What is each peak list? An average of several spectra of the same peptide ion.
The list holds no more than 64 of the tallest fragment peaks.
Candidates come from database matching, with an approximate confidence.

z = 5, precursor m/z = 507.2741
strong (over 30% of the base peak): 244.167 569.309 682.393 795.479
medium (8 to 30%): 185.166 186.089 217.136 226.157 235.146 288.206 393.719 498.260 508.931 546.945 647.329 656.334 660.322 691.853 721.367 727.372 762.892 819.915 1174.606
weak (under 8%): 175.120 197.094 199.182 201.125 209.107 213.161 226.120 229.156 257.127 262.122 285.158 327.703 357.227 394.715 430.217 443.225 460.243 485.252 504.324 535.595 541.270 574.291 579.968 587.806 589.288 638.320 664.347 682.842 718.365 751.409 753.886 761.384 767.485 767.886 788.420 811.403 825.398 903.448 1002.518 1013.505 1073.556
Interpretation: SIRPDIIVNAAAHTAVDKAESEPK (firm)
PTMs: none
Elemental formula: C109H182N32O37
Calculated mass: 2531.3344 Da
Intensity explained: 76%
Order taken from the database: S1-I2, P4-D5, S21-E22, P23-K24
Marked peaks: 682.393 -> b6, 569.309 -> b5, 244.167 -> y2, 795.479 -> b7, 727.372 -> y14 2+, 762.892 -> y15 2+, 819.915 -> y16 2+, 660.322 -> y6, 691.853 -> y13 2+, 656.334 -> y12 2+, 185.166 -> int(IV-CO), 186.089 -> int(NA), 1174.606 -> y11, 647.329 -> y12-H2O 2+, 546.945 -> y16 3+, 226.157 -> y2-H2O, 508.931 -> y15 3+, 1073.556 -> y10, 589.288 -> y5, 285.158 -> b5 2+, 485.252 -> y14 3+, 903.448 -> y8, 460.243 -> y4, 767.485 -> a7, 587.806 -> y11 2+, 788.420 -> y7, 257.127 -> int(NAA), 811.403 -> y16-NH3 2+, 579.968 -> y17 3+, 201.125 -> b2, 1002.518 -> y9, 718.365 -> y14-H2O 2+, 357.227 -> b3, 209.107 -> int(AH), 394.715 -> y7 2+, 213.161 -> int(IV), 753.886 -> y15-H2O 2+

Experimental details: The biological material was derived from Escherichia coli. Peptide fragmentation: HCD.